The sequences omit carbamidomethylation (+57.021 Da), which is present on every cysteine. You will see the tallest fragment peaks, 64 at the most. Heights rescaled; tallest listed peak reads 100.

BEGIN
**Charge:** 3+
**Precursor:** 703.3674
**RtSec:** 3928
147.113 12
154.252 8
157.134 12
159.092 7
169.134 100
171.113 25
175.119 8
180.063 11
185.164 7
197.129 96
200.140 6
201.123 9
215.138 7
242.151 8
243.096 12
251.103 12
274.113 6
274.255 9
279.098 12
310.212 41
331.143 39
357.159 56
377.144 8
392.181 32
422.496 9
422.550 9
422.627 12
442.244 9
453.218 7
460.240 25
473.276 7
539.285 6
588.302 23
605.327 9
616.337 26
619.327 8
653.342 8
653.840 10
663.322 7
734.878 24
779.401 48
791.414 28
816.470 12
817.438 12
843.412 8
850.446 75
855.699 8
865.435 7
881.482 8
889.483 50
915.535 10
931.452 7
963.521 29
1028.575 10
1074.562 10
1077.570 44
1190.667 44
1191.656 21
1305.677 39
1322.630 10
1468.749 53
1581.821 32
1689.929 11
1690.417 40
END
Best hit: GLCPVIYDINLAYRPTDK
Confidence: 99%
Modifications: only the fixed ones; Monoisotopic mass: 2107.0772 Da; Precursor mass error: +1.5 ppm; Share of listed intensity explained: 73%; Bonds covered: 13 of 17; Protein: 1-Acylglycerol-3-phosphate O-acyltransferase 3, isoform E (Agpat3, D5AEK7); Location: 233-250; Stretches of unproven order: G1-L2, P4-V5, P15-D17
Peak assignments:
ion	m/z
y1	147.113
internal PV-CO	169.134
b2	171.113
internal PV	197.129
internal YD-CO	251.103
internal YD	279.098
internal PVI	310.212
b3	331.143
internal CPV	357.159
internal IYD	392.181
y4	460.240
internal PVIY	473.276
y9 2+	539.285
internal PVIYD	588.302
y5	616.337
y11 2+	653.342
y11 2+ M+1	653.840
y12 2+	734.878
y6	779.401
y13 2+	791.414
y7	850.446
y15 2+	889.483
y8	963.521
y9	1077.570
y10	1190.667
y11	1305.677
y12	1468.749
y13	1581.821

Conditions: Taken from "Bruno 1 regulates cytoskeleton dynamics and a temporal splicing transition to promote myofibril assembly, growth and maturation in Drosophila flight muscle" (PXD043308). This one is from Drosophila melanogaster. Recorded for this sample: material: flight muscle. Digestion of the proteins employed trypsin. Run on Q Exactive HF, fragmented with HCD.